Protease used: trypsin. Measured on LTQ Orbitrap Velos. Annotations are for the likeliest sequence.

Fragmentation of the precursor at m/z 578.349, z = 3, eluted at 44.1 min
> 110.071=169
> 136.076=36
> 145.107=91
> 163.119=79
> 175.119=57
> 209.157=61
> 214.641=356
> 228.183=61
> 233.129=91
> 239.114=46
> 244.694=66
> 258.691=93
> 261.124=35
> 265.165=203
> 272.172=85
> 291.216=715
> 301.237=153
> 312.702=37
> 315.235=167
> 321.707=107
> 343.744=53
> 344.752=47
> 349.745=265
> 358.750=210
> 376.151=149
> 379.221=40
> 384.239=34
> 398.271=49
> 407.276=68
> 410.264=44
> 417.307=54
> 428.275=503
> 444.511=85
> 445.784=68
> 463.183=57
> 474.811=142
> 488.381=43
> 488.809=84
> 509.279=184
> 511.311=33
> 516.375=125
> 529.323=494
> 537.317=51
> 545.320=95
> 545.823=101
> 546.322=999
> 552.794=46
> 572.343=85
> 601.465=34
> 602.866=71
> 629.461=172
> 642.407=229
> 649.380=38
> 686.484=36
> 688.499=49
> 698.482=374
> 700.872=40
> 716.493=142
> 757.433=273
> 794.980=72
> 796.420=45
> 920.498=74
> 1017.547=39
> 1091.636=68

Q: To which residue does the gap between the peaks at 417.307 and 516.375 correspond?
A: For a gap of 99.068, the match is valine (V), with residue mass 99.068.

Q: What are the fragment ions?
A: 291.22 [y1 +K(+144.10)] | 428.28 [y2 +H] | 214.64 [y2++] | 529.32 [y3 +T] | 265.17 [y3++] | 642.41 [y4 +L] | 321.71 [y4++] | 757.43 [y5 +D] | 379.22 [y5++] | 920.50 [y6 +Y] | 1017.55 [y7 +P] | 509.28 [y7++] | 552.79 [y8++ +S] | 417.31 [b1 +(+144.10)-K(+144.10)] | 209.16 [b1++] | 516.38 [b2 +V] | 258.69 [b2++] | 629.46 [b3 +L] | 315.24 [b3++] | 716.49 [b4 +S] | 358.75 [b4++] | 407.28 [b5++ +P] | 488.81 [b6++ +Y] | 1091.64 [b7 +D] | 546.32 [b7++] | 602.87 [b8++ +L] | 410.26 [y2-H2O] | 511.31 [y3-H2O] | 312.70 [y4-H2O++] | 698.48 [b4-H2O] | 349.75 [b4-H2O++] | 398.27 [b5-H2O++] | 537.32 [b7-H2O++] | 488.38 [a2] | 601.47 [a3] | 688.50 [a4] | 572.34 [precursor-H2O+++] | 233.13 [int(PY-CO)] | 239.11 [int(TH)] | 261.12 [int(PY)] | 376.15 [int(PYD)] | 463.18 [int(SPYD)] | 110.07 [imm H] | 136.08 [imm Y]

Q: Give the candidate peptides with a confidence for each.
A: (+144.10)-K(+144.10)VLSPYDLTHK(+144.10) (99%)

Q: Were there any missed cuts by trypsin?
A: 1, after K1.